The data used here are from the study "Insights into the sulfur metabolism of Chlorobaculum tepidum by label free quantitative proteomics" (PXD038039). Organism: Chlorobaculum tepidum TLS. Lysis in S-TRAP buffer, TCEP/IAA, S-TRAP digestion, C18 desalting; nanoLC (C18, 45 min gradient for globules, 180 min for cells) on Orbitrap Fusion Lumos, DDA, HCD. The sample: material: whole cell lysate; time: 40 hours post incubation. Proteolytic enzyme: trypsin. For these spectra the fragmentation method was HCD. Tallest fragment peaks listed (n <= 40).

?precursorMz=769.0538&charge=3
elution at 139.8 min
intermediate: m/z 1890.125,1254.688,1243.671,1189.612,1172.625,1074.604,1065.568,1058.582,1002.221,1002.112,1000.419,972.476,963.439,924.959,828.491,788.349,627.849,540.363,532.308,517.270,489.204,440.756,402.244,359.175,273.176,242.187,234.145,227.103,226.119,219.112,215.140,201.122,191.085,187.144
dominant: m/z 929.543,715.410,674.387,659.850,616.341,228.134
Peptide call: SLM(+15.99)ETGGGSLLANETLVVDQVR (90%)
Bonds covered: 10 of 21
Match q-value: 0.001
Source protein: CBS domain protein (CT1038, Q8KDK9)
Residues: 160-181
Species: Chlorobaculum tepidum
Matched peaks: 715.410: y6, 616.341: y5, 929.543: y8, 1172.625: y10, 828.491: y7, 1243.671: y11, 402.244: y3, 1058.582: y9, 201.122: b2, 517.270: y4